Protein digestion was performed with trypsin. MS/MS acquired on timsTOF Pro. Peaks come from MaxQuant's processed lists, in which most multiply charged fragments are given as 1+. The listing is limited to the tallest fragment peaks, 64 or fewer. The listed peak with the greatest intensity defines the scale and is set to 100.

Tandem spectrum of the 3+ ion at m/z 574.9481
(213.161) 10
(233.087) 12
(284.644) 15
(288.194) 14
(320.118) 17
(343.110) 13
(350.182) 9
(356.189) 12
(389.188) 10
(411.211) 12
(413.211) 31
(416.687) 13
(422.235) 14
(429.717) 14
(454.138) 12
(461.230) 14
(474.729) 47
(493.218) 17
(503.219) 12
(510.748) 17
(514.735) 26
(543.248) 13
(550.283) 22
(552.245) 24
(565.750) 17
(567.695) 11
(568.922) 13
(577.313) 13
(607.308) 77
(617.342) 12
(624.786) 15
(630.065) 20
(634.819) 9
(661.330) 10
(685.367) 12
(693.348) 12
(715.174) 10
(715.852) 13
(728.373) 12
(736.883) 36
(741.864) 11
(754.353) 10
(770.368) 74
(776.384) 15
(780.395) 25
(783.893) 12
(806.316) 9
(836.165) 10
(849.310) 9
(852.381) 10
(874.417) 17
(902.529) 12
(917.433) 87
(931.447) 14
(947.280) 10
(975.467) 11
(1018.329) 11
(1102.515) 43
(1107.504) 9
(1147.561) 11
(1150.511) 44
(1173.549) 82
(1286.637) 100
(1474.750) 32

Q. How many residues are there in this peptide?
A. 15 amino acid residues.

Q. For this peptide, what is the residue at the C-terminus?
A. Arginine, written R.

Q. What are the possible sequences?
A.
- YSSVIAGQFYGHTHR (99%)

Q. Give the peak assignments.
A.
- int(VI), 213.161
- b3-H2O, 320.118
- y8-NH3++, 514.735
- y9-NH3++, 543.248
- b5, 550.283
- y5, 607.308
- y11-H2O++, 634.819
- y12++, 693.348
- y13-NH3++, 728.373
- y13++, 736.883
- y6, 770.368
- y14++, 780.395
- y7, 917.433
- y9, 1102.515
- b11, 1173.549
- y11, 1286.637